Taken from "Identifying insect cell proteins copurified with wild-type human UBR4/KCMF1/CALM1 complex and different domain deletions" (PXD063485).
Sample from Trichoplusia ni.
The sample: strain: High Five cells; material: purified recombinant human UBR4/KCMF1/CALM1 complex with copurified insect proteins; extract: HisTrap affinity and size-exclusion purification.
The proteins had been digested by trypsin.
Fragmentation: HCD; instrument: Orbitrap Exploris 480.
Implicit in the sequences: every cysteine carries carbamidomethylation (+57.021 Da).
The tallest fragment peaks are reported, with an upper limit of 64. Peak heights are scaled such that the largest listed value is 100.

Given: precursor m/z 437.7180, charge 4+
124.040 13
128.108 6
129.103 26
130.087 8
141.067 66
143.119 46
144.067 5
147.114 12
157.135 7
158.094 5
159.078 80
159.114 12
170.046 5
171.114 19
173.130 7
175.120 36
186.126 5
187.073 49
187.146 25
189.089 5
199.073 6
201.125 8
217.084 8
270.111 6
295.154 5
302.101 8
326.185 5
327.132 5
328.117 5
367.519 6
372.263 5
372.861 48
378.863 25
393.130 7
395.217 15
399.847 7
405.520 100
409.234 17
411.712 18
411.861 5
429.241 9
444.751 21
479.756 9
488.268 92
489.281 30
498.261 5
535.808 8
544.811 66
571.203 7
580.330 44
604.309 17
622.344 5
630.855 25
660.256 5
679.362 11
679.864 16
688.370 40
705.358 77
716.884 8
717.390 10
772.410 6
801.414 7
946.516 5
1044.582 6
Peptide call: GEGEDTALSVSHRPHR
Probability: 0.99
Other possibilities: -
Mods: none
Elemental formula: C71H114N26O26
Calculated monoisotopic mass: 1746.8398 Da
Precursor error: +1.8 ppm
Cleavages seen: 10 of 15
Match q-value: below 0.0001
Source protein: Metastasis-associated protein MTA3 (LOC113504993, A0A7E5WRR6)
Protein positions: 475-490
Organism: Trichoplusia ni
Marked peaks:
- 158.094: y1-NH3
- 159.078: a2
- 173.130: int(LS-CO)
- 175.120: y1
- 187.073: b2
- 189.089: int(DT-CO)
- 199.073: int(DT-H2O)
- 201.125: int(LS)
- 217.084: int(DT)
- 295.154: y2-NH3
- 302.101: int(GED)
- 395.217: y6^2
- 409.234: y3
- 444.751: y7^2
- 479.756: y8-NH3^2
- 488.268: y8^2
- 535.808: y9-H2O^2
- 544.811: y9^2
- 571.203: b6-H2O
- 580.330: y10^2
- 622.344: y11-NH3^2
- 630.855: y11^2
- 660.256: b7
- 679.362: y12-H2O^2
- 679.864: y12-H2O^2 M+1
- 688.370: y12^2
- 772.410: y6-NH3